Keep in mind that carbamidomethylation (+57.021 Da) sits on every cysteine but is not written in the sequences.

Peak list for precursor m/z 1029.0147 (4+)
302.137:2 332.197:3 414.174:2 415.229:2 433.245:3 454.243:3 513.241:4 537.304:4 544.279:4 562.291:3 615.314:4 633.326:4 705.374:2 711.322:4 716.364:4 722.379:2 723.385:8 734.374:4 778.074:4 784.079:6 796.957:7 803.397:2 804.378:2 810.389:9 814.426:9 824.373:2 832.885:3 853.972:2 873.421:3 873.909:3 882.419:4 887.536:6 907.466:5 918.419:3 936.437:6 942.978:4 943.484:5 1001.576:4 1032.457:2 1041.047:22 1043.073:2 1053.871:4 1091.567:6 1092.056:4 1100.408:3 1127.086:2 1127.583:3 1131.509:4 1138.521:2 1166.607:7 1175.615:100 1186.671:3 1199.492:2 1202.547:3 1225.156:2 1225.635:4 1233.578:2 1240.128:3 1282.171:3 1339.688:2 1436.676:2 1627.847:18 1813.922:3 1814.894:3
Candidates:
- LFATEATSDW[+15.9949]LNANNVPATPVAWPSQEGQNPSLSSIRK (0.90)
Modifications: oxidation on W10
Elemental formula: C181H278N50O60
Precursor mass error: +1.4 ppm
Explained intensity: 74%
Source protein: Carbamoyl-phosphate synthase [ammonia], mitochondrial (Cps1, Q8C196)
Organism: Mus musculus
Precursor neutral mass: 4112.030 Da
Labelled peaks:
302.137 2 internal-ATE
332.197 3 b3
414.174 2 internal-NANN
415.229 2 none
433.245 3 b4
454.243 3 internal-PVAW
513.241 4 none
537.304 4 internal-PATPVA
544.279 4 b5-H2O
562.291 3 b5
615.314 4 b6-H2O
633.326 4 b6
705.374 2 none
711.322 4 none
716.364 4 b7-H2O
722.379 2 y13^2
723.385 8 none
734.374 4 b7
778.074 4 none
784.079 6 y22^3
796.957 7 none
803.397 2 b8-H2O
804.378 2 none
810.389 9 none
814.426 9 y15^2
824.373 2 none
832.885 3 none
853.972 2 none
873.421 3 none
873.909 3 none
882.419 4 none
887.536 6 y8
907.466 5 y16^2
918.419 3 b9-H2O
936.437 6 b9
942.978 4 y17^2
943.484 5 y17^2+i
1001.576 4 y9
1032.457 2 none
1041.047 22 y19^2
1043.073 2 none
1053.871 4 none
1091.567 6 y20^2
1092.056 4 none
1100.408 3 none
1127.086 2 y21^2
1127.583 3 y21^2+i
1131.509 4 none
1138.521 2 b10
1166.607 7 y22-H2O^2
1175.615 100 y22^2
1186.671 3 y11
1199.492 2 none
1202.547 3 none
1225.156 2 y23^2
1225.635 4 none
1233.578 2 b11-H2O
1240.128 3 none
1282.171 3 y24^2
1339.688 2 none
1436.676 2 b13
1627.847 18 y15
1813.922 3 y16
1814.894 3 none

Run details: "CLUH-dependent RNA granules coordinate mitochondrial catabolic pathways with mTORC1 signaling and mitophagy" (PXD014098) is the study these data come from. Organism of origin: Mus musculus. Conditions of this sample: material: primary hepatocytes; genotype: liver-specific Cluh knockout. Proteolytic enzyme: trypsin. Instrument and fragmentation method: Q Exactive, HCD.